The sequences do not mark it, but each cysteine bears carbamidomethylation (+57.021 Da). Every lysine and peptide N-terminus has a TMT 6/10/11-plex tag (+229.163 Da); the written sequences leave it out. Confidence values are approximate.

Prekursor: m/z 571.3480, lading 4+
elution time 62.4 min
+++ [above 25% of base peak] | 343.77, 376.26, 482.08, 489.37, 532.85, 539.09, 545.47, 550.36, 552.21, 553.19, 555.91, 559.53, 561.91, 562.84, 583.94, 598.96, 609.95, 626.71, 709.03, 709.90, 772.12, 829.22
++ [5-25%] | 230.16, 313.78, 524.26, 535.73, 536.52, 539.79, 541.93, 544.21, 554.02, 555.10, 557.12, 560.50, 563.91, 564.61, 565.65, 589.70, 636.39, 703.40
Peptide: VKPPGGHSPQVNHLK (0.99)
Backbone bonds with an ion: 7 of 14; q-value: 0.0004; Protein's organism: Homo sapiens; Residues the ladder does not order: V1-K2, P3-S8, P9-Q10
What each peak is: [(376.26, "y1"), (489.37, "y2"), (313.78, "y3++"), (532.85, "y7++"), (343.77, "b2++"), (609.95, "b8++"), (482.08, "b10+++"), (772.12, "b11++"), (829.22, "b12++"), (553.19, "b12+++"), (598.96, "b13+++")]

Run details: The biological source of the sample is Homo sapiens. The digesting enzyme was trypsin. Instrument = Orbitrap Fusion; fragmentation = CID. Fragment masses are of low resolution, good to about 0.5 m/z.